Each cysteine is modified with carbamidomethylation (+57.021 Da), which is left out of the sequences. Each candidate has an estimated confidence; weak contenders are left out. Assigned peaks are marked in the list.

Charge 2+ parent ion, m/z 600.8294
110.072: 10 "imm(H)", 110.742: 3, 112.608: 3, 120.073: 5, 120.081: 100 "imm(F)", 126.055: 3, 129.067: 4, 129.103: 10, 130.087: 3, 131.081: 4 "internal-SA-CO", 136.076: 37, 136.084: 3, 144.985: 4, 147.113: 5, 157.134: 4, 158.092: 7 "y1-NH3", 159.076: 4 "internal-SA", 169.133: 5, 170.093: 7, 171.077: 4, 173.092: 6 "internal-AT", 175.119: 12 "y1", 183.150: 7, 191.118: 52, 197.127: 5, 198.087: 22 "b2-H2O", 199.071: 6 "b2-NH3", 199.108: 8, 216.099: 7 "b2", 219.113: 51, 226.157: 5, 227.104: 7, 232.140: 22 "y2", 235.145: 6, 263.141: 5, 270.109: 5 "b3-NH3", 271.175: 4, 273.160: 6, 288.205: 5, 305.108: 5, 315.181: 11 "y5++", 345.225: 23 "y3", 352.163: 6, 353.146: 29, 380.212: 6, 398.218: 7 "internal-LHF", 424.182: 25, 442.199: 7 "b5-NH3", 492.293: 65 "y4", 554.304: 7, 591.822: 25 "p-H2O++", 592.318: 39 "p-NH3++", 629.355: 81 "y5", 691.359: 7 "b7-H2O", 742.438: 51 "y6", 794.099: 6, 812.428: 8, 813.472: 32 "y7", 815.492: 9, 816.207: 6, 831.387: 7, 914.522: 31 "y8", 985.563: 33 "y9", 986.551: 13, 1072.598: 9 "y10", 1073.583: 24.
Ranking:
* QSATALHFLGR [high, 99%]
Modified residues: none; Chemical formula: C53H85N17O15; Intensity explained: 60%; Source protein: Angiotensinogen (AGT, P01019); Protein positions: 458-468; Protein's organism: Homo sapiens; Residues whose order the peaks leave open: none

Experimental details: Taxonomy: Homo sapiens. These are HCD spectra.